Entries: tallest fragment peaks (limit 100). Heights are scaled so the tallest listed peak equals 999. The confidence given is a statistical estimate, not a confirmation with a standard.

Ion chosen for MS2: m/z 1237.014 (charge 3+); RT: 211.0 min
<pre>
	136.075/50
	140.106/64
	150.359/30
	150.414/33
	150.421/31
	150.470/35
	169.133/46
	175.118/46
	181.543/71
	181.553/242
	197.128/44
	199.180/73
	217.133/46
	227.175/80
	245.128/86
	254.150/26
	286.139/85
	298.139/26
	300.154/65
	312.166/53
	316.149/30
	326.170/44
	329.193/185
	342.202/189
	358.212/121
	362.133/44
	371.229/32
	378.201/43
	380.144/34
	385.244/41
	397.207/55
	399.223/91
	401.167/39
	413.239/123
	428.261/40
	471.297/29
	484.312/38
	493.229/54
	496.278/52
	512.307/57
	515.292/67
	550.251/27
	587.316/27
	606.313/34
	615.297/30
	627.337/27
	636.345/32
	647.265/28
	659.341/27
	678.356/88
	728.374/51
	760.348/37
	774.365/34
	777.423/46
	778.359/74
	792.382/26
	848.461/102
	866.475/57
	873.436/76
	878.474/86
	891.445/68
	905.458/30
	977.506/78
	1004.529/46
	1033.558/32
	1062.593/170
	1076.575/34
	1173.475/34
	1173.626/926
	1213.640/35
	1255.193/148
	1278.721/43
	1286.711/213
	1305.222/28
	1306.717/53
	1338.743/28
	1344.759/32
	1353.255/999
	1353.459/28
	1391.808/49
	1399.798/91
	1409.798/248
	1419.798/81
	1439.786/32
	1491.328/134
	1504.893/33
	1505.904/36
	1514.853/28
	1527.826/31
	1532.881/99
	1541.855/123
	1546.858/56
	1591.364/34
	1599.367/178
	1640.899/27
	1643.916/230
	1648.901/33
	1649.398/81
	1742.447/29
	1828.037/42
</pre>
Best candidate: LLDAVDTYIPVPARDLEK(+56.03)PFLLPVEAVYSVPGR
Match probability: 90%
Other candidates: none found
Modifications: propionylation on K18; Formula: C174H274N40O49; Theoretical neutral mass: 3708.0178 Da; Bonds covered: 24 of 32; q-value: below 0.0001; Protein match: Elongation factor Tu, mitochondrial (TUFM, P49411)
Annotated peaks:
m/z 136.075: imm. Y
m/z 169.133: internal-PV-CO
m/z 175.118: y(1)
m/z 197.128: internal-PV
m/z 199.180: a(2)
m/z 217.133: internal-PF-CO
m/z 227.175: b(2)
m/z 245.128: internal-PF
m/z 254.150: internal-VPG
m/z 286.139: internal-DAV
m/z 298.139: internal-VDT-H2O
m/z 300.154: internal-LDA
m/z 312.166: y(3)-NH3
m/z 316.149: internal-VDT
m/z 326.170: internal-PVE
m/z 329.193: y(3)
m/z 342.202: b(3)
m/z 358.212: internal-PFL
m/z 362.133: internal-DTY-H2O
m/z 378.201: internal-TYI
m/z 380.144: internal-DTY
m/z 385.244: a(4)
m/z 397.207: internal-PVEA
m/z 399.223: internal-LDAV
m/z 401.167: internal-DAVD
m/z 413.239: b(4)
m/z 428.261: y(4)
m/z 471.297: internal-PFLL
m/z 484.312: a(5)
m/z 493.229: internal-DTYI
m/z 496.278: internal-PVEAV
m/z 512.307: b(5)
m/z 515.292: y(5)
m/z 587.316: y(11)++
m/z 627.337: b(6)
m/z 636.345: internal-PVPARD
m/z 659.341: internal-PVEAVY
m/z 678.356: y(6)
m/z 777.423: y(7)
m/z 848.461: y(8)
m/z 873.436: b(8)-H2O
m/z 891.445: b(8)
m/z 977.506: y(9)
m/z 1004.529: b(9)
m/z 1033.558: b(18)++
m/z 1076.575: y(10)
m/z 1173.626: y(11)
m/z 1255.193: y(22)++
m/z 1286.711: y(12)
m/z 1353.255: y(24)++
m/z 1399.798: y(13)
m/z 1409.798: y(25)++
m/z 1491.328: y(26)++
m/z 1541.855: y(27)++
m/z 1546.858: y(14)
m/z 1599.367: y(28)++
m/z 1643.916: y(15)
m/z 1648.901: y(29)++
m/z 1649.398: y(29)++ M+1
m/z 1828.037: y(16)

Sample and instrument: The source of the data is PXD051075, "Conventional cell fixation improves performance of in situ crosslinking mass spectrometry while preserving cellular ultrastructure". Organisms in this study: Escherichia coli and Homo sapiens. Sample conditions: strain: A549; material: cells; treatment: 4% formaldehyde fixation; dose: 1 mM labeling reagent; time: 30 min labeling; medium: Ham's F-12K with 10% FBS. For digestion, trypsin was used. Spectra were acquired by HCD fragmentation; the instrument was Orbitrap Eclipse.